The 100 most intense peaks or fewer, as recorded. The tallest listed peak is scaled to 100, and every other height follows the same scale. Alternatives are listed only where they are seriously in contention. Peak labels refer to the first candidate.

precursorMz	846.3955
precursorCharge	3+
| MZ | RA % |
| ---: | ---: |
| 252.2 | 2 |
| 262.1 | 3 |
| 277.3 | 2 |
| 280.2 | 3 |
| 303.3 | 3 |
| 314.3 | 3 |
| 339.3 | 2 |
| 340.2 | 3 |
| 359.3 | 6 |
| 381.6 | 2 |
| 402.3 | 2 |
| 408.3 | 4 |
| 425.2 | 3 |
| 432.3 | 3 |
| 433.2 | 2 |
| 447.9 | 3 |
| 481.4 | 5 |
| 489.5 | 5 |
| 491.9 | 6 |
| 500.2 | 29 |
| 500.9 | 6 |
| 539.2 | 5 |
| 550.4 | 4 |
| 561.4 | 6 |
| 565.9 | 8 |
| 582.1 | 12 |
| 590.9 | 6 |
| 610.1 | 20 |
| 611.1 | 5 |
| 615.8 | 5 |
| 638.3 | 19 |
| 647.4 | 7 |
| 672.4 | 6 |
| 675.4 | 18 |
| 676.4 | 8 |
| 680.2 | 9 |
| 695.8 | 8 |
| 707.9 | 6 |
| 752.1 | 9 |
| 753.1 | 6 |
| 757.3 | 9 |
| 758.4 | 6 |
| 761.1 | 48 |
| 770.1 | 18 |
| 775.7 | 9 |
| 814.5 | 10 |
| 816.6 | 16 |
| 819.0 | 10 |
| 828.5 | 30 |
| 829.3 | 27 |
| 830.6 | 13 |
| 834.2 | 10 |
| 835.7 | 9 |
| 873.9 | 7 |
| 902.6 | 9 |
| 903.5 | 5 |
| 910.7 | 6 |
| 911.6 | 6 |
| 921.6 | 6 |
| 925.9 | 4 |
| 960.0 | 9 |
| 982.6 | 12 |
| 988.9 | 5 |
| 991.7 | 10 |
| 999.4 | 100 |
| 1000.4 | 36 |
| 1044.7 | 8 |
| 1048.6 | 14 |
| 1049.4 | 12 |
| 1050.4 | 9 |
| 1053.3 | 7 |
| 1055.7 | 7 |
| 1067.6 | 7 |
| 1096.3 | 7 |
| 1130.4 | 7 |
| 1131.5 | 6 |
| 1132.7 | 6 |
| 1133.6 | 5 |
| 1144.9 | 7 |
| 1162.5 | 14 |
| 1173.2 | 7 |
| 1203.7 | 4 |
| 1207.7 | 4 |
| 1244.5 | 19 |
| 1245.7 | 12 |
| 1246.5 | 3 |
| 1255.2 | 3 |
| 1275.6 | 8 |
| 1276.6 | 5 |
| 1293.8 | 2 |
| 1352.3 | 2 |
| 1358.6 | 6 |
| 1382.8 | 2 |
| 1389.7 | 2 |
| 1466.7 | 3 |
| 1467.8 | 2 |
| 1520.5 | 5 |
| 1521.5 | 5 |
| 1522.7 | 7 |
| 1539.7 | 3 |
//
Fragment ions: 303.3 y2; 425.2 b3-H2O; 432.3 y3; 500.2 y8++; 561.4 y4; 565.9 y9++; 610.1 b5-H2O; 611.1 b5-H2O isotope; 638.3 b10-H2O++; 647.4 b10++; 675.4 y5; 676.4 y5 isotope; 757.3 b6-H2O; 761.1 b12-H2O++; 770.1 b12++; 902.6 y7; 903.5 y7 isotope; 988.9 b16++; 999.4 y8; 1000.4 y8 isotope; 1044.7 b17-H2O++; 1067.6 b8; 1130.4 y9; 1131.5 y9 isotope; 1162.5 b9-H2O; 1244.5 y10; 1245.7 y10 isotope; 1275.6 b10-H2O; 1293.8 b10; 1389.7 b11-H2O
Candidate peptides:
1. E[Carbamidomethyl]QQNAFYEILNMPNLNEEQR: tentative
2. [Carbamidomethyl]-EQQNAFYEILNMPNLNEEQR: doubtful
Same sequence; the site is what is uncertain.

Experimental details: The material is from Mus musculus. Sample conditions: material: bone marrow-derived macrophages; extract: antibody immunoprecipitate, in-gel trypsin/LysC digest. Digestion was done with trypsin. Spectra from Q Exactive. Fragments were measured at unit resolution, so match them within 0.5 m/z.